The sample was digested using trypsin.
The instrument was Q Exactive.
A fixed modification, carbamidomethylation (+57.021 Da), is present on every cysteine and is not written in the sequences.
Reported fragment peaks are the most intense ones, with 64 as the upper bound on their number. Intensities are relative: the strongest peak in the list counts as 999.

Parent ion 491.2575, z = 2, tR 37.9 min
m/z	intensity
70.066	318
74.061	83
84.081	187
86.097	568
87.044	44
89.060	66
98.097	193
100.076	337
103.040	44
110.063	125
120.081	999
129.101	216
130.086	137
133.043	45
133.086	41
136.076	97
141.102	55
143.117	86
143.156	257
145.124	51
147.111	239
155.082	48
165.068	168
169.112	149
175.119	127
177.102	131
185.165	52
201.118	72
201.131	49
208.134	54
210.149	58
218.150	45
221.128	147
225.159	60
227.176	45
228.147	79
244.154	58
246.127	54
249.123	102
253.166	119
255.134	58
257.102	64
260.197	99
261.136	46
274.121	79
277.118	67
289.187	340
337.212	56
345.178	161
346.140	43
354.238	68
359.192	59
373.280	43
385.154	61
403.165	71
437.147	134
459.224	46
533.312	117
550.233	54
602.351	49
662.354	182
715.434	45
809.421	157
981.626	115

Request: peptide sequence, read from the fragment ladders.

Precursor m/z 491.2575 at 2+ works out to 980.500 Da neutral mass.

y series (read from the C-terminus; start 19.018, water plus a proton):
y1 147.111: +128.093 = K
y2 260.197: +113.086 = L/I
y3 373.280: +113.083 = L/I
y4 533.312: +160.032 = C(+57.02)
y5 662.354: +129.042 = E
y6 809.421: +147.067 = F
Step from the last y ion to MH+: 172.09 = maybe A + T; order not shown

What the steps support is [gap 172.09]FECLLK; they leave the rest open. I and L are not distinguished.

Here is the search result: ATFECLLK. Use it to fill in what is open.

- AT: calculated 172.085, observed 172.09
Total: 980.500 Da calculated, 980.500 Da from the precursor.

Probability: 99%
Peak labels: imm(T) = 74.061 | imm(K-NH3) = 84.081 | imm(L/I) = 86.097 | imm(F) = 120.081 | y1-H2O = 129.101 | y1-NH3 = 130.086 | imm(C(cam)) = 133.043 | y1 = 147.111 | b2-H2O = 155.082 | y2 = 260.197 | y3 = 373.280 | internal ECL-H2O = 385.154 | internal ECL = 403.165 | internal FEC = 437.147 | y4 = 533.312 | internal FECL = 550.233 | y5 = 662.354 | y6 = 809.421